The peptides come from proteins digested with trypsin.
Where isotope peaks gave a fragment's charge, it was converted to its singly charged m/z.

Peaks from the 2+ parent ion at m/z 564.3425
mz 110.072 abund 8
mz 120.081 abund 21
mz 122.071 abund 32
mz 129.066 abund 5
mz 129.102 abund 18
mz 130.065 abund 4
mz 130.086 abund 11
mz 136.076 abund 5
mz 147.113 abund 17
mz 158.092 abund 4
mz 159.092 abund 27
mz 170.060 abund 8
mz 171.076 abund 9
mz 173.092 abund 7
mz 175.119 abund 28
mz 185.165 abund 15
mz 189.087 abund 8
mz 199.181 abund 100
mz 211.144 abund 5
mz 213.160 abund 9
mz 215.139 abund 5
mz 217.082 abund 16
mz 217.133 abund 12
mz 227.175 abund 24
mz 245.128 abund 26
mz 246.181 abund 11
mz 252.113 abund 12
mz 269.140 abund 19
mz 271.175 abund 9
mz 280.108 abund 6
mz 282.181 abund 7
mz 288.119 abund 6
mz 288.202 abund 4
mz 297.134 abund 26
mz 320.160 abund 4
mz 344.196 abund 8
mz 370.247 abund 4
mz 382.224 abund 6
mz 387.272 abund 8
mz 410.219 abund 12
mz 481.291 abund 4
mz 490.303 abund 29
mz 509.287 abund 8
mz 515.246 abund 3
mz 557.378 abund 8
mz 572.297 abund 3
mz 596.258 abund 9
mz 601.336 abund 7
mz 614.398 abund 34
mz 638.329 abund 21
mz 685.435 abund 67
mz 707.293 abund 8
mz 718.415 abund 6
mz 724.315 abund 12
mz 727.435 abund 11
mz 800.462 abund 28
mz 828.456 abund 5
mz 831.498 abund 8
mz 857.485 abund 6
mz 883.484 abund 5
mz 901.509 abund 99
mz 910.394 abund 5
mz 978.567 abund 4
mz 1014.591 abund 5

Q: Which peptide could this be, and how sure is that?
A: LITDAGGIVLR, probability 99%

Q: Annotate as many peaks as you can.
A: 199.18 [a2] | 901.51 [y9] | 685.44 [y7] | 614.40 [y6] | 175.12 [y1] | 800.46 [y8] | 227.18 [b2] | 217.08 [int. TD] | 185.17 [int. IV-CO] | 213.16 [int. IV] | 271.18 [y2-NH3] | 557.38 [y5] | 189.09 [int. TD-CO] | 387.27 [y3] | 288.12 [int. TDA] | 215.14 [int. IT] | 1014.59 [y10] | 129.07 [int. AG] | 158.09 [y1-NH3] | 370.25 [y3-NH3] | 288.20 [y2]

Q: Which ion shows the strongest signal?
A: The signal at m/z 199.181 corresponds to a2, namely the first 2 residues (LI), charge 1+, minus CO.